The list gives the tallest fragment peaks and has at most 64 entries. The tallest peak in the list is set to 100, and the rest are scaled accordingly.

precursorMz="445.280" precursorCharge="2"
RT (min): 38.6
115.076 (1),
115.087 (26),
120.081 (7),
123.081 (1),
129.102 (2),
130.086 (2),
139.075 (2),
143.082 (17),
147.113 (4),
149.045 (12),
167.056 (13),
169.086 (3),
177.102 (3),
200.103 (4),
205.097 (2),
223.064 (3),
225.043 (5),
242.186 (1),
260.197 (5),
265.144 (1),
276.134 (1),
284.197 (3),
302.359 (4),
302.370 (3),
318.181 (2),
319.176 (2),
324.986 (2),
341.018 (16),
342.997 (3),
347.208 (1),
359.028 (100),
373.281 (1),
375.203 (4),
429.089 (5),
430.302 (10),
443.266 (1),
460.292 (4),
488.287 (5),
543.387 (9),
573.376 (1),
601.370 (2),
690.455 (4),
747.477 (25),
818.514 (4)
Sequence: AAGFIGLLK
Estimated probability: 99%
PTMs: none
Intensity explained: 40%
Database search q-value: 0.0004
Observed mass: 888.545 Da
Order not shown by the fragments: none
Assigned peaks:
y1	147.11
y2	260.20
y3	373.28
y4	430.30
y5	543.39
y6	690.46
y7	747.48
y8	818.51
b2	143.08
b3	200.10
y1-H2O	129.10
y1-NH3	130.09
y2-H2O	242.19
a2	115.09
internal-AGF	276.13
internal-IGL	284.20
internal-GFI	318.18
internal-GFIG	375.20
Imm-F	120.08

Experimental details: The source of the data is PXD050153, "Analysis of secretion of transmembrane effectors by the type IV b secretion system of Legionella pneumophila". The sample was taken from Legionella pneumophila. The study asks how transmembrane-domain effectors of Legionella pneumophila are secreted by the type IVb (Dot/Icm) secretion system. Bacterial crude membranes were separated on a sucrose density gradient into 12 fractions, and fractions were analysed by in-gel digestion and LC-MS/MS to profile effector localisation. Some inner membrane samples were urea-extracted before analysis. Proteins were cut into peptides with trypsin. Which instrument and fragmentation? Q Exactive and HCD.